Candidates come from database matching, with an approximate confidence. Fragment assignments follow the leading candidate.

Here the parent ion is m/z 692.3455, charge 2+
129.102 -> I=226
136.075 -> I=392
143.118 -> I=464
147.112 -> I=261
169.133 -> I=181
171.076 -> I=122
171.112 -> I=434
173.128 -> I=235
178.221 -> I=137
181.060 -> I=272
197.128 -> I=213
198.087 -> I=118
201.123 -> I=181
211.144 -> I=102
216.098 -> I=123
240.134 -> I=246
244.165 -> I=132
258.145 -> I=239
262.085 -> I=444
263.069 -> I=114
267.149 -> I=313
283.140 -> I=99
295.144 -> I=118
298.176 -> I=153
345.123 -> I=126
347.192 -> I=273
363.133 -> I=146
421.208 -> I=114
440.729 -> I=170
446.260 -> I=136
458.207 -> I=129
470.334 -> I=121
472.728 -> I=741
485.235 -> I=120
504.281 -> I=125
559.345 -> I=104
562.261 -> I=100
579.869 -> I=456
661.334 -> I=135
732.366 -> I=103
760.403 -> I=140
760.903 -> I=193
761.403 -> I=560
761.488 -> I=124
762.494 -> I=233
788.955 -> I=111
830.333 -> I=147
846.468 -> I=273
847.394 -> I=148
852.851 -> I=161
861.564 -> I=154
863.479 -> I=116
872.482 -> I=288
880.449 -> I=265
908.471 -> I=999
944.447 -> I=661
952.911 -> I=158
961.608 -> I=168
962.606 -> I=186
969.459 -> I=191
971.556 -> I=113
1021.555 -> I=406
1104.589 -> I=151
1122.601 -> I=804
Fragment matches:
mz,ion
147.112,y1
347.192,y3
446.260,y4
559.345,y5
761.403,y7
908.471,y8
1021.555,y9
1122.601,y10
262.085,b2
363.133,b3
129.102,y1-H2O
258.145,y2-H2O
1104.589,y10-H2O
198.087,b2-CH4SO
345.123,b3-H2O
458.207,b4-H2O
Best match: NM(+15.99)TLFSDLVAEK
Certainty: confident
PTMs: oxidation on M2; Formula: C60H98N14O21S; Error: +0.9 ppm; Explained intensity: 34%; Taxon: Homo sapiens; Order not fixed by the main ion series: N1-M2, S6-D7, A10-E11

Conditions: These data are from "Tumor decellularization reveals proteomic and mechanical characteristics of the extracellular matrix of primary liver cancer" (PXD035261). This sample is of Homo sapiens origin. The proteins were cleaved with trypsin. Instrument used: Orbitrap Fusion Lumos. Fragmentation used: HCD.